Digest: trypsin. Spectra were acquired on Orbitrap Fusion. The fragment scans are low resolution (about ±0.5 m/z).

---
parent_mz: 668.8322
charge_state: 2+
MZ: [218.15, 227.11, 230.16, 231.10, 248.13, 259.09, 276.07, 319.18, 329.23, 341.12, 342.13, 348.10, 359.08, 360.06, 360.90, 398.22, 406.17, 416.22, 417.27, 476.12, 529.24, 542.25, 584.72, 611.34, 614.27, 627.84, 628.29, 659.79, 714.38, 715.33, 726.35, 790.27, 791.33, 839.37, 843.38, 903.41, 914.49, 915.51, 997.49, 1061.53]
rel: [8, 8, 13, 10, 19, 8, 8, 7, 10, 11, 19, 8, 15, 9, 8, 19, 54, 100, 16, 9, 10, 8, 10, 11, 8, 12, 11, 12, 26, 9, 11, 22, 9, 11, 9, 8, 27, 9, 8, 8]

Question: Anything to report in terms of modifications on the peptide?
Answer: Yes, record oxidation on M3.

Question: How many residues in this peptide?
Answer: Its length is 12 residues.

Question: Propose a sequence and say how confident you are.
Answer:
1. QFM(ox)AEANIPTAK (99%)

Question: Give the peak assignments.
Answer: y2 = 218.15, a2 = 248.13, b2-NH3 = 259.09, b2 = 276.07, y3 = 319.18, y4-H2O = 398.22, b3-NH3 = 406.17, y4 = 416.22, y4 13C = 417.27, b4-H2O = 476.12, y5 = 529.24, prec-H2O++ = 659.79, y7 = 714.38, y7 13C = 715.33, b7-H2O = 790.27, b7-H2O 13C = 791.33, y8 = 843.38, b8-H2O = 903.41, y9 = 914.49, y9 13C = 915.51, y10 = 1061.53

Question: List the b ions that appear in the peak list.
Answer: b2.

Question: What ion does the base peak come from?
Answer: m/z 416.22 corresponds to y4, i.e. the last 4 residues (PTAK), charge 1+.

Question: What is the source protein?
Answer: Phosphoribosylamine--glycine ligase (purD, Q115R3), residues 110 to 121.